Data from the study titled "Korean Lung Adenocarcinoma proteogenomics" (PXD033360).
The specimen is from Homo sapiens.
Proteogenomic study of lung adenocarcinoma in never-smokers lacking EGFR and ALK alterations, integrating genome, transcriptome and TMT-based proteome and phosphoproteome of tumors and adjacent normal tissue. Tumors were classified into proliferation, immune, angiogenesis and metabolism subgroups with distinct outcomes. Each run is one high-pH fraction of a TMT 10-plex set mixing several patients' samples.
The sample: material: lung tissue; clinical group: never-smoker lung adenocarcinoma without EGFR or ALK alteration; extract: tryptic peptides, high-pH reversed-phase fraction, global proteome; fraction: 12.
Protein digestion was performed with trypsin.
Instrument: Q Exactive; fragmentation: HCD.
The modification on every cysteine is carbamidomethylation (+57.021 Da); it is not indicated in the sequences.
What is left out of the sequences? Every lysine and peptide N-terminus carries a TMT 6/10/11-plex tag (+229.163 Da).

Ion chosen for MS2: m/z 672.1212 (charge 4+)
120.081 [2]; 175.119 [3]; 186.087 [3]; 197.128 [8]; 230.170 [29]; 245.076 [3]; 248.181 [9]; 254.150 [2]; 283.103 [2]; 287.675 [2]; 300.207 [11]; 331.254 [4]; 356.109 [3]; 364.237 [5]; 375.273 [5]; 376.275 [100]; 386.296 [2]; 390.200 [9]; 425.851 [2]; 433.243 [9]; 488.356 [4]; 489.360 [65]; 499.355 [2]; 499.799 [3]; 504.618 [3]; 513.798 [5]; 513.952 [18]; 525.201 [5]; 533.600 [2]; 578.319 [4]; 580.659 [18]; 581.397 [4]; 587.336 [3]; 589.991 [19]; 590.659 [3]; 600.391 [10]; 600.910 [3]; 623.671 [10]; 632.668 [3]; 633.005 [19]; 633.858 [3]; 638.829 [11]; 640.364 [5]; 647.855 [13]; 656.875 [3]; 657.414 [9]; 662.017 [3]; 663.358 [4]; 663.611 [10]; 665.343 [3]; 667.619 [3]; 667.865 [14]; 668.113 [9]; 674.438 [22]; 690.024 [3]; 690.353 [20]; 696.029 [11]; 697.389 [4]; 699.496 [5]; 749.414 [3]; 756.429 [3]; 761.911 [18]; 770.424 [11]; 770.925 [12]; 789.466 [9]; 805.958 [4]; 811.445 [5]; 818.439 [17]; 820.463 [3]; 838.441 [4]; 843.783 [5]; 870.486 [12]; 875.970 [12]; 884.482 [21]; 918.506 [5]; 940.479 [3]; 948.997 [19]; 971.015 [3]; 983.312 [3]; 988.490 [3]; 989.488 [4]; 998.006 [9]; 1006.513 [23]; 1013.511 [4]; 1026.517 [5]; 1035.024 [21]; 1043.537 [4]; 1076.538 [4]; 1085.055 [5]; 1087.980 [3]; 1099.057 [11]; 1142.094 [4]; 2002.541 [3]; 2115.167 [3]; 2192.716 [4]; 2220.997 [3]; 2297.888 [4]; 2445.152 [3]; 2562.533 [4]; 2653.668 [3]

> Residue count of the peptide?
Number of residues: 19.

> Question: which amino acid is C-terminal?
K, that is, lysine.

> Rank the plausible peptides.
1) RIVENGQERVEVEEDGQLK (0.99)

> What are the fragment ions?
186.09 is internal-GQ, 230.17 is cleaved tag, 245.08 is internal-ED, 364.24 is b4++, 376.28 is y1, 489.36 is y2, 499.36 is b2, 513.80 is b7++, 513.95 is b11+++, 578.32 is b8++, 581.40 is b3-NH3, 589.99 is b13+++, 600.39 is y3-NH3, 633.01 is b14+++, 647.86 is b9-NH3++, 657.41 is y4-NH3, 667.62 is prec-H2O++++, 667.87 is prec-NH3++++, 668.11 is prec-NH3++++ 13C, 674.44 is y4, 690.35 is b16+++, 697.39 is b10-NH3++, 761.91 is b11-NH3++, 770.42 is b11++, 770.93 is b11++ 13C, 789.47 is y5, 811.45 is b12-NH3++, 875.97 is b13-NH3++, 884.48 is b13++, 918.51 is y6, 940.48 is b14-NH3++, 949.00 is b14++, 998.01 is b15-NH3++, 1006.51 is b15++, 1026.52 is b16-NH3++, 1035.02 is b16++, 1085.06 is y17-H2O++, 1099.06 is b17++, 1142.09 is y18-NH3++